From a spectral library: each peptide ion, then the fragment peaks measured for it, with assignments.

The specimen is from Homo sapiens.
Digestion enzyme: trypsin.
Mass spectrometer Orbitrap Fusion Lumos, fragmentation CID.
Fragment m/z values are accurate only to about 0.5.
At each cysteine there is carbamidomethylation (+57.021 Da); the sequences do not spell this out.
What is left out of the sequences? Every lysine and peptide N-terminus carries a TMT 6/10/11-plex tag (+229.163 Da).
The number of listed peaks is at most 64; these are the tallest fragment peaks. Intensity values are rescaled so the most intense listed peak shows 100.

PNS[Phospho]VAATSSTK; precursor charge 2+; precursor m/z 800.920
230.20 6
376.26 12 y1
413.24 5 a2
441.32 19 b2
477.45 11 y2
510.25 40 b3-H3PO4
564.39 9 y3
581.48 8
609.31 35 b4-H3PO4
610.32 3 b4-H3PO4+i
633.26 3 y4-H2O
651.21 17 y4
652.29 3 y4+i
673.11 11
680.36 18 b5-H3PO4
703.00 3
705.58 3
720.88 5
721.96 4
723.18 5
727.74 3
729.80 23
734.12 17
735.42 4 y5-NH3
736.81 11
737.98 5
742.94 100
760.89 52
762.03 18
763.21 4
768.17 79
769.31 8
771.89 6
773.90 6
775.99 5
776.74 6
778.37 19 b5
781.18 14
783.02 29
790.61 3
791.96 63 prec-H2O^2
823.41 22 y6
849.27 7 b6
852.36 6 b7-H3PO4
876.37 4 y7-H2O
894.52 43 y7
932.41 5 b7-H2O
939.51 5 b8-H3PO4
993.51 33 y8
994.65 3 y8+i
1026.51 4 b9-H3PO4
1044.35 3
1062.47 24 y9-H3PO4
1109.65 3
1127.51 4 b10-H3PO4
1176.68 4 y10-H3PO4
1273.52 13
1274.41 3
1326.76 3
1327.84 7
1344.73 39
1345.73 27
1346.66 4
1442.78 5
Confidence in the match: 99%